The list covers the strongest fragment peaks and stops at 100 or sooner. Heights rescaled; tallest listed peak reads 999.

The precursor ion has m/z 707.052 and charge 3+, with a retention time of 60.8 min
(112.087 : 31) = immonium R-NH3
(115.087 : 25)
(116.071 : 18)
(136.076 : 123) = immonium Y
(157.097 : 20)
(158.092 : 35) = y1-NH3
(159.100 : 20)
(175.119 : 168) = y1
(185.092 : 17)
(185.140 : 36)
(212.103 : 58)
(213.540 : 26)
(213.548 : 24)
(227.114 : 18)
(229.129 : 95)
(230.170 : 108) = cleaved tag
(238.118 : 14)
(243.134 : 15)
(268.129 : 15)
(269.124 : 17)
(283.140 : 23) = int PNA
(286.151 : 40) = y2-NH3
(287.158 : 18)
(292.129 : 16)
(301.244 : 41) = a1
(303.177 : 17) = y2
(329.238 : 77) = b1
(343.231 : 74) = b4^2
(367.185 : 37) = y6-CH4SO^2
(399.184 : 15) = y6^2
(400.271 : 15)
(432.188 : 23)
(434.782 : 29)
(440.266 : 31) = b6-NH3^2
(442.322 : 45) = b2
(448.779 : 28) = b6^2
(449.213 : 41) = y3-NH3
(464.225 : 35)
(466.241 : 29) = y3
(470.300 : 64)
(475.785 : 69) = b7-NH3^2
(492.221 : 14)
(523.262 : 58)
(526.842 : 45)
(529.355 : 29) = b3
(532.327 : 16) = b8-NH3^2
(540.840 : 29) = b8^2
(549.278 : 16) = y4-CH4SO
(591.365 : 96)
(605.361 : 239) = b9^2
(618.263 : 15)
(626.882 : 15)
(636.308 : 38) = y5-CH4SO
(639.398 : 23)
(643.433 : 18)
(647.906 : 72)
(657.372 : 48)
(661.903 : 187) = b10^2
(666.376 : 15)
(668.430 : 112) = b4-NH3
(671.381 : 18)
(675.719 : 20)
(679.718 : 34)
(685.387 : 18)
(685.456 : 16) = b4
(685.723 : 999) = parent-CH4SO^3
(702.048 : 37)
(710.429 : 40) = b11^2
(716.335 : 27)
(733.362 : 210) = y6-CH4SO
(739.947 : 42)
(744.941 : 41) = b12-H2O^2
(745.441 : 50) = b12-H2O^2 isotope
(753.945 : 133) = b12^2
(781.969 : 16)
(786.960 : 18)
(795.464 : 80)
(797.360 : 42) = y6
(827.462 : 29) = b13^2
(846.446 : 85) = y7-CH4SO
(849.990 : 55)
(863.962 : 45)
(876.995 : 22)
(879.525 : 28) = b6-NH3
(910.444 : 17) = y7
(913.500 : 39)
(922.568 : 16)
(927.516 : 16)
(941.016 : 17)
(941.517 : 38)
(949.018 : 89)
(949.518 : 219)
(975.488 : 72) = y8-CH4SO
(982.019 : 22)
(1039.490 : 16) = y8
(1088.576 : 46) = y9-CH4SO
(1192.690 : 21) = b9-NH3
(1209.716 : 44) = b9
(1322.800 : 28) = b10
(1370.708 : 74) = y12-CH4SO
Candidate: [+229.1629]-VLSRPNALELPSM[+15.9949]YQR [firm, 99%]
Mods: a TMT 6/10/11-plex tag on the N-terminus and oxidation on M13
Chemical formula: C90[13C]4H156N25[15N]O27S
Matched intensity: 66%
Backbone bonds with an ion: 13 of 15
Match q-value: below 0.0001

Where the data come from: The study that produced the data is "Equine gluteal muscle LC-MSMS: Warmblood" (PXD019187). The sample originates from Equus caballus. Recorded for this sample: strain: Warmblood; material: gluteus medius muscle; mixed groups: myofibrillar myopathy and control horses in one TMT10 set; extract: RIPA buffer protein extract, tryptic peptides. Proteolytic enzyme: trypsin. MS instrument: Q Exactive HF.